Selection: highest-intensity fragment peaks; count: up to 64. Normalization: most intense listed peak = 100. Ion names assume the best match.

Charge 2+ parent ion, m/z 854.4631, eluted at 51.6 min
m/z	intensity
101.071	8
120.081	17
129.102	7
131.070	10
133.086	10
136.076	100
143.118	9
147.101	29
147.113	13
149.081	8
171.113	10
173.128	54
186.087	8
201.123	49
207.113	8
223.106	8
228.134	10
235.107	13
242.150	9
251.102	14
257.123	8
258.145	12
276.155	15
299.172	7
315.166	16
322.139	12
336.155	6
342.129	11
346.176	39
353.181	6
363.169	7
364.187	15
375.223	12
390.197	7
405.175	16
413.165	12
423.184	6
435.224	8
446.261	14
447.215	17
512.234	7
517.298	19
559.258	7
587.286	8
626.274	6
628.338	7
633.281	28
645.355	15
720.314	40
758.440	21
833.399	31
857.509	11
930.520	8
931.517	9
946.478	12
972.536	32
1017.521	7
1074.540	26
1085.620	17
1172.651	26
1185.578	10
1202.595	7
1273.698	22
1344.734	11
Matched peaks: 147.113 [y1 +K]; 276.155 [y2 +E]; 375.223 [y3 +V]; 446.261 [y4 +A]; 517.298 [y5 +A]; 645.355 [y6 +Q]; 758.440 [y7 +L]; 857.509 [y8 +V]; 972.536 [y9 +D]; 1085.620 [y10 +L]; 1172.651 [y11 +S]; 1273.698 [y12 +T]; 1344.734 [y13 +A]; 201.123 [b2 +IS]; 364.187 [b3 +Y]; 435.224 [b4 +A]; 129.102 [y1-H2O]; 258.145 [y2-H2O]; 346.176 [b3-H2O]; 833.399 [b8-H2O]; 173.128 [a2]; 143.118 [int AV-CO]; 171.113 [int AV]; 207.113 [int YA-CO]; 223.106 [int SY-CO]; 235.107 [int YA]; 242.150 [int LQ]; 251.102 [int SY]; 322.139 [int SYA]; 336.155 [int YAT]; 423.184 [int SYAT]; 101.071 [imm. Q]; 136.076 [imm. Y]
Proposed sequence: ISYATSLDVLQAAVEK (0.99)
Modifications: none
Mass error: +1.5 ppm
Matched intensity: 63%
Cleavages seen: 14 of 15
Neutral mass: 1706.912 Da
Stretches of unproven order: I1-S2
Looks chimeric with: SINPDEAVAYGAAVQGAILSGEGNEK (3+, m/z 854.09): 315.166 [b3]; 390.197 [y3]; 633.281 [y6]; 720.314 [y7]; 946.478 [y9]; 1017.521 [y10]; 1074.540 [y11]; 1202.595 [y12]

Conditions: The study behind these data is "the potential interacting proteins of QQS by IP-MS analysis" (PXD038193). The sample is from Arabidopsis thaliana. Sample details: material: anthers; time: flower stage 12-15; genotype: QQS overexpression (35S:QQS-GFP); extract: anti-GFP immunoprecipitation. Proteins were subjected to digestion with trypsin. Spectra were recorded on LTQ using HCD fragmentation.